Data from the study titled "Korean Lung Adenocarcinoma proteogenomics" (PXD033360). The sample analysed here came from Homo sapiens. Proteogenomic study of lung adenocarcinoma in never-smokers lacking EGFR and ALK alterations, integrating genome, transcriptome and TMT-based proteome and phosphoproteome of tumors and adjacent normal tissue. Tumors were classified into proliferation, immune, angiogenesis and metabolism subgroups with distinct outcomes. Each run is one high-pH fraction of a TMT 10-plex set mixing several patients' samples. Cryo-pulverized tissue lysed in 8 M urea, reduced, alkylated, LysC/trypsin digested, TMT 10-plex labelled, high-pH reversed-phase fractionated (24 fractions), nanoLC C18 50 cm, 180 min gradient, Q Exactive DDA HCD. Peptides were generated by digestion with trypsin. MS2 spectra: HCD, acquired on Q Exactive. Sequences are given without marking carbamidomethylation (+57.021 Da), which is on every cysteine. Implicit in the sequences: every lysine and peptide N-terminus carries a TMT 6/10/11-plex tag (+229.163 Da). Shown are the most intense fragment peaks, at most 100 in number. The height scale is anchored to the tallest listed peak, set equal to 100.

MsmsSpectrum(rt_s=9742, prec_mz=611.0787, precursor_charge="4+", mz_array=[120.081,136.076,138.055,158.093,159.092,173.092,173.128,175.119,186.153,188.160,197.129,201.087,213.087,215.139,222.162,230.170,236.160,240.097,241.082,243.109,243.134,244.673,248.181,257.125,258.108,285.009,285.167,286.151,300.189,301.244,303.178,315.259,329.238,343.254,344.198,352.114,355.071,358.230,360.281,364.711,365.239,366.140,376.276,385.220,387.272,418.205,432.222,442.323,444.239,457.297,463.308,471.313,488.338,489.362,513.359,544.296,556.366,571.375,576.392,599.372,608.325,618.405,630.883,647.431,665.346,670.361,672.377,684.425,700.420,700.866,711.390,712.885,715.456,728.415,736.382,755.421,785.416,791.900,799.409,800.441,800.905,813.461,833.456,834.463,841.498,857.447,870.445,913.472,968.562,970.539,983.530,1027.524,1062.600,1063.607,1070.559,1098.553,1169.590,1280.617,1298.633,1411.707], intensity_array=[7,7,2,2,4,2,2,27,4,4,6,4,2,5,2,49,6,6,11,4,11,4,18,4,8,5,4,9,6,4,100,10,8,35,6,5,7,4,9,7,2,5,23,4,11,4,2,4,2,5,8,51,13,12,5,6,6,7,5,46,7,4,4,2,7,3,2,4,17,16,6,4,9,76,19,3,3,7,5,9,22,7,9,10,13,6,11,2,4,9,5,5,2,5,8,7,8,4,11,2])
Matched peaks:
303.178  y2
728.415  b4
471.313  b2
230.170  intact tag
599.372  b3
343.254  b1
175.119  y1
800.905  y14 2+
736.382  y13 2+
700.420  a4
700.866  y12 2+
841.498  b5
870.445  y7-NH3
243.134  int EL
315.259  a1
286.151  y2-NH3
970.539  b6
258.108  int QE
1070.559  y9-NH3
791.900  y14-H2O 2+
571.375  a3
608.325  y10 2+
665.346  y11 2+
711.390  b4-NH3
544.296  y9 2+
344.198  y5 2+
857.447  y15 2+
240.097  int QE-H2O
799.409  y6-NH3
983.530  y8-NH3
215.139  int EL-CO
285.167  y2-H2O
243.109  int NQ
418.205  y3
201.087  int EA
257.125  int QQ
385.220  int LRD
670.361  y5-NH3
158.093  y1-NH3
173.092  int EA-CO
444.239  y7 2+
Likeliest peptide: LQQELEAANQSLAELRDQR - near certain
Mods: only the fixed ones; Error: -0.7 ppm; Explained intensity: 64%; Source protein: GRIP1-associated protein 1 (GRIPAP1, Q4V328); Position in protein: 281-299; Measured neutral mass: 2440.286 Da; Residues the ladder does not order: S11-L12, A13-E14, L15-R16